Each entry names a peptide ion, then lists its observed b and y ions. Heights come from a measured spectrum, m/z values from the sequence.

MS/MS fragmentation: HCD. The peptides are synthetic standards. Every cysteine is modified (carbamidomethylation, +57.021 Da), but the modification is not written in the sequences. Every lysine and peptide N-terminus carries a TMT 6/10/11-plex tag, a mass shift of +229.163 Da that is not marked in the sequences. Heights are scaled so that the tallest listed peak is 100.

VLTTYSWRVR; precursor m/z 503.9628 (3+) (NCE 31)
175.119	62	y1
274.187	14	y2
308.688	7	y4++
329.239	23	b1
352.204	9	y5++
430.288	3	y3
433.735	12	y6++
442.323	31	b2
484.259	7	y7++
534.783	15	y8++
543.370	51	b3
591.325	45	y9++
618.851	90	b8++
644.418	100	b4
668.385	49	b9++
703.400	26	y5
807.481	23	b5
866.463	10	y6
894.513	20	b6
1068.558	7	y8
1181.643	7	y9

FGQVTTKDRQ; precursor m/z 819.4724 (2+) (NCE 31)
147.076	6	y1
303.178	77	y2
377.239	34	b1
418.204	7	y3
434.260	10	b2
538.817	3	y7++
562.319	22	b3
631.357	10	y9++
661.387	14	b4
668.387	26	b8++
746.438	100	b9++
762.435	7	b5
775.462	7	y4
863.482	4	b6
876.510	8	y5
977.558	21	y6
1076.626	16	y7
1204.685	6	y8
1261.706	29	y9
1335.767	46	b8

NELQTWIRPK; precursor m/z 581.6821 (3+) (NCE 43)
237.168	6	y2++
315.218	4	y3++
344.213	19	b1
371.760	3	y4++
376.276	41	y1
464.800	6	y5++
473.256	49	b2
473.328	100	y2
515.324	4	y6++
579.353	5	y7++
586.340	33	b3
629.430	5	y3
684.385	2	b9++
700.417	4	y9++
714.398	33	b4
742.514	3	y4
815.446	29	b5
928.593	4	y5
1001.525	5	b6
1029.641	6	y6
1157.699	5	y7
1270.783	3	y8

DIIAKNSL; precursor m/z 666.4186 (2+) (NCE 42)
219.134	1	y2
345.197	100	b1
458.281	56	b2
500.334	8	b5++
557.355	7	b6++
571.365	39	b3
600.871	4	b7++
642.402	23	b4
690.435	11	y4
761.472	17	y5
874.556	8	y6
987.640	5	y7

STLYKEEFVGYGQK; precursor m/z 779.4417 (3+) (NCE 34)
317.202	17	b1
376.276	62	y1
418.250	17	b2
504.334	17	y2
526.331	17	b5++
531.334	21	b3
561.356	50	y3
590.853	29	b6++
655.374	100	b7++
694.397	21	b4
724.419	25	y4
728.908	88	b8++
778.442	62	b9++
781.441	88	y5
806.953	42	b10++
821.964	12	y10++
880.509	33	y6
888.485	21	b11++
903.496	17	y11++
916.995	8	b12++
960.038	8	y12++
981.025	8	b13++
1010.561	8	y13++
1027.577	21	y7
1156.620	8	y8
1285.663	8	y9